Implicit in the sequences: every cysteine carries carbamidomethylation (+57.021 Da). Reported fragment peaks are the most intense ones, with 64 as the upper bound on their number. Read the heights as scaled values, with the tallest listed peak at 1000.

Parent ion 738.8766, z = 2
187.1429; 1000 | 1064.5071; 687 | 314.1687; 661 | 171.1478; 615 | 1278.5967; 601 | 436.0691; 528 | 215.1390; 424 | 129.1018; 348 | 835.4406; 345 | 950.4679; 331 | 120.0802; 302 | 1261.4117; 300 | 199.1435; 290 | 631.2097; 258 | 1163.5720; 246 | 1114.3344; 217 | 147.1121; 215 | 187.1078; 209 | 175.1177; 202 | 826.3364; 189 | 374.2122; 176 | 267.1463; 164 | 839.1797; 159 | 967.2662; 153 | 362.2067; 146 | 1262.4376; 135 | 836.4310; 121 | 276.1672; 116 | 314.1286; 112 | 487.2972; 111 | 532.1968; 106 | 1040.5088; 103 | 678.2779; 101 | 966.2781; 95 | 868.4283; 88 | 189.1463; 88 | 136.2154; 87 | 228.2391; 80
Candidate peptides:
1) VVDVNDSNFLAGAR (secure, 99%)
Calculated mass: 1475.7369 Da
Share of listed intensity explained: 45%
Bonds covered: 8 of 13
Protein match: Peptidase M20 dimerisation domain-containing protein (pes-9, O18000)
Species: Caenorhabditis elegans
Peptide ends: one end was not made by the enzyme
Assigned peaks:
mz,ion
175.1177,y1 +R
374.2122,y4 +AGA
487.2972,y5 +L
835.4406,y8 +SNF
950.4679,y9 +D
1064.5071,y10 +N
1163.5720,y11 +V
1278.5967,y12 +D
199.1435,b2 +VV
314.1687,b3 +D
171.1478,a2
120.0802,imm F

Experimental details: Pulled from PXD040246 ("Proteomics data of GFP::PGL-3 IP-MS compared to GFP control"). The biological source of the sample is Caenorhabditis elegans. Experimental condition: material: embryos; treatment: heat stress (26 °C); extract: GFP-Trap immunoprecipitation. Proteins were subjected to digestion with trypsin. Acquisition: HCD on Orbitrap Exploris 480.